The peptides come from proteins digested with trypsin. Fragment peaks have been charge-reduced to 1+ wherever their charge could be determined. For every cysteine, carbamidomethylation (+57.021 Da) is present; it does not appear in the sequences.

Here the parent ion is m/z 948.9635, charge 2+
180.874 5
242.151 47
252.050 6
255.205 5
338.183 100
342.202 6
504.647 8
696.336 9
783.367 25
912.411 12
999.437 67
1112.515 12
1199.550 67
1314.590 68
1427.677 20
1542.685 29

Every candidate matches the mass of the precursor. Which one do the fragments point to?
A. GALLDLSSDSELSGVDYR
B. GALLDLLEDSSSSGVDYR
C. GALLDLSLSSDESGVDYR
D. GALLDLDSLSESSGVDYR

Chosen: D (GALLDLDSLSESSGVDYR). Matched fragment ions of the b and y series: 6 for A, 7 for B, 6 for C and 11 for D.

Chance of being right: 0.99
Fragment assignments: 338.183 y2, 1314.590 y12, 999.437 y9, 1199.550 y11, 242.151 b3, 1542.685 y14, 783.367 y7, 1427.677 y13, 912.411 y8, 1112.515 y10, 696.336 y6, 342.202 LLD internal